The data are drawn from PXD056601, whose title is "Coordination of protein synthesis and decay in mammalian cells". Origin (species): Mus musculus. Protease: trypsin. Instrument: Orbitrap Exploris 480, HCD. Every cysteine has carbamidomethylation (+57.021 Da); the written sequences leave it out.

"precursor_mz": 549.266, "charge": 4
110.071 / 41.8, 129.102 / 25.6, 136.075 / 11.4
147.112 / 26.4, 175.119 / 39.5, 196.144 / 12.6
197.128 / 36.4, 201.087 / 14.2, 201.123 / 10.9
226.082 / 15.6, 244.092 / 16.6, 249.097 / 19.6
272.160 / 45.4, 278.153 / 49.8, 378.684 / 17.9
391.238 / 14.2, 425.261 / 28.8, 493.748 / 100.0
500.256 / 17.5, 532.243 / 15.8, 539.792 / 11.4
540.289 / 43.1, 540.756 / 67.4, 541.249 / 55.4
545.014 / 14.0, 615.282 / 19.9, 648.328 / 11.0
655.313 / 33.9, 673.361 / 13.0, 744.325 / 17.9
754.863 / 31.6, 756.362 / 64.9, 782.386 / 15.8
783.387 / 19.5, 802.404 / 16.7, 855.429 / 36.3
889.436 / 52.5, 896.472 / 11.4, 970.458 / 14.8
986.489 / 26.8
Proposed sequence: QLEDTVTLRQEHEDSTHR
Posterior probability: 0.90
PTMs: none
Elemental formula: C89H144N30O35
Calculated mass: 2193.0410 Da
Explained intensity: 17%
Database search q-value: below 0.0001
Source protein: Serine/threonine-protein kinase MRCK beta (Cdc42bpb, Q7TT50)
Protein's organism: Mus musculus
Order taken from the database: Q1-V6, T7-H12, S15-H17
Fragment assignments: 175.12 (y1 +R) | 500.26 (y4 +STH) | 615.28 (y5 +D) | 744.33 (y6 +E) | 754.86 (y12++) | 648.33 (b11-H2O++) | 545.01 (parent-NH3++++) | 110.07 (immonium H)